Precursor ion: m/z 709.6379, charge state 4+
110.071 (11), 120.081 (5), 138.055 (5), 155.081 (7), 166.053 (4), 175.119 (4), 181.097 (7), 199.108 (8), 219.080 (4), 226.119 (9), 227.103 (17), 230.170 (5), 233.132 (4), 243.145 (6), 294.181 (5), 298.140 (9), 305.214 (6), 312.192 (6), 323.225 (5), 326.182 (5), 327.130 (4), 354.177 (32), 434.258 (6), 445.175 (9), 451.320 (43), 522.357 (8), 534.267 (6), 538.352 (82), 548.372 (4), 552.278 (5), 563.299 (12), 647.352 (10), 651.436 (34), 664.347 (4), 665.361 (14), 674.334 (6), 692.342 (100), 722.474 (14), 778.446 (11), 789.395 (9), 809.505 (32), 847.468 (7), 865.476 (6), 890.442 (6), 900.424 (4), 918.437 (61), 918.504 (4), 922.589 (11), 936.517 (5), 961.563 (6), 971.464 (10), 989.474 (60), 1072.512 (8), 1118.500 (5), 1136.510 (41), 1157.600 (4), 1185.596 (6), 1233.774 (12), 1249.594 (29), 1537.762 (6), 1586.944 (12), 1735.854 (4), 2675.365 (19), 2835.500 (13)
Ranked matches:
1) [TMTpro]-EEEPEAM[Oxidation]LPGAQPTLISAISK[TMTpro]	99%
Mods: a TMTpro tag on the N-terminus, oxidation on M7 and a TMTpro tag on K21 | Molecular formula: C112[13C]14H209N25[15N]4O41S | Precursor mass error: -0.3 ppm | Intensity explained: 80% | Bond coverage: 15 of 20 | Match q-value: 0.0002 | Protein: Fatty acid synthase (Fasn, P12785) | Residues whose order the peaks leave open: P9-Q12, P13-L15
What each peak is: 451.320 -> y1 | 538.352 -> y2 | 651.436 -> y3 | 722.474 -> y4 | 809.505 -> y5 | 922.589 -> y6 | 1233.774 -> y9 | 1586.944 -> y13 | 434.258 -> b1 | 563.299 -> b2 | 692.342 -> b3 | 789.395 -> b4 | 918.437 -> b5 | 989.474 -> b6 | 1136.510 -> b7 | 1249.594 -> b8 | 674.334 -> b3-H2O | 900.424 -> b5-H2O | 971.464 -> b6-H2O | 1072.512 -> b7-CH4SO | 1118.500 -> b7-H2O | 1185.596 -> b8-CH4SO | 664.347 -> a3 | 890.442 -> a5 | 155.081 -> PG internal | 181.097 -> PT-H2O internal | 199.108 -> PT internal | 219.080 -> AM[Oxidation] internal | 226.119 -> QP internal | 227.103 -> EP internal | 294.181 -> PTL-H2O internal | 298.140 -> PEA internal | 312.192 -> PTL internal | 354.177 -> PGAQ internal | 445.175 -> PEAM[Oxidation] internal | 552.278 -> PGAQPT internal | 305.214 -> tag ion

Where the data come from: organism=Rattus norvegicus. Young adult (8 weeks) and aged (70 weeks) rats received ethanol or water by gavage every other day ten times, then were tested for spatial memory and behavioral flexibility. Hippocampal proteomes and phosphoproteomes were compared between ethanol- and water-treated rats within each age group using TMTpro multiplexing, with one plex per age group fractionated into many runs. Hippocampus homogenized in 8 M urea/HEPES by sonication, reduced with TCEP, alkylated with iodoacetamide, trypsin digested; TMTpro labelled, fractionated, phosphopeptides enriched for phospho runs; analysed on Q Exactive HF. Sample details: material: hippocampus; time: aged (70 weeks old at start); tmt mix: ethanol gavage and water gavage rats; fraction: 23. Enzyme: trypsin. For these measurements the instrument was Q Exactive HF.